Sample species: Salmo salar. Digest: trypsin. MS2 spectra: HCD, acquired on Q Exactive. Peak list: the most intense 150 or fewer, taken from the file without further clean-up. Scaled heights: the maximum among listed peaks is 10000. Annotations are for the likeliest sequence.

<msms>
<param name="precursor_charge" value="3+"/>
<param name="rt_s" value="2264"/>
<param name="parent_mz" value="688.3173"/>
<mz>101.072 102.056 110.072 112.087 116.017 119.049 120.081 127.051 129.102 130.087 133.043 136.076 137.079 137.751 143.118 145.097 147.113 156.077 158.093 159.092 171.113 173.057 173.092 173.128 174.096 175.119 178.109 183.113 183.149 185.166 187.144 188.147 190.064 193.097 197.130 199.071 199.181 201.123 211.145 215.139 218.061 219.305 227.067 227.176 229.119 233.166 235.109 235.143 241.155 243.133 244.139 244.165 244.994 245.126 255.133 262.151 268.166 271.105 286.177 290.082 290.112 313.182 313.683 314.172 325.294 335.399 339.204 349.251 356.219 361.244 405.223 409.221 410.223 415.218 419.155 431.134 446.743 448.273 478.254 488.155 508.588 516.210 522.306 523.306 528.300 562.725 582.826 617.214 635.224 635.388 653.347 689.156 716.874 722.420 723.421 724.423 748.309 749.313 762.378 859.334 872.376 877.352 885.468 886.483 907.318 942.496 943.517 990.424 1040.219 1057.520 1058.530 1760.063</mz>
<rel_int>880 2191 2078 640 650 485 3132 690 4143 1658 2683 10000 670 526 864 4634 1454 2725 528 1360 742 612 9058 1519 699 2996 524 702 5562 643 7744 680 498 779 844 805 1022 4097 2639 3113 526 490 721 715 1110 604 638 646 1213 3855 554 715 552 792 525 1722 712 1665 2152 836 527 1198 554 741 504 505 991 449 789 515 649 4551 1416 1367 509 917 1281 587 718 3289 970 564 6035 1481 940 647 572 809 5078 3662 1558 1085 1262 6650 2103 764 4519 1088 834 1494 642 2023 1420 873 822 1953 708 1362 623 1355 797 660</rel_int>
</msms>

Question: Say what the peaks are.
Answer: 102.056 = imm(E), 112.087 = imm(R-NH3), 120.081 = imm(F), 133.043 = imm(C(cam)), 136.076 = imm(Y), 137.079 = imm(Y) 13C, 158.093 = y1-NH3, 175.119 = y1, 187.144 = a2, 188.147 = a2 13C, 197.130 = b2-H2O, 215.139 = b2, 244.139 = y2-H2O, 245.126 = y2-NH3, 262.151 = y2, 409.221 = y3, 410.223 = y3 13C, 522.306 = y4, 523.306 = y4 13C, 635.388 = y5, 722.420 = y6, 723.421 = y6 13C, 724.423 = y6 13C2, 942.496 = y8, 1057.520 = y9, 1058.530 = y9 13C

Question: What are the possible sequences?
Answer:
* TLKDDGSC(cam)EDGYSLIFSR, 99%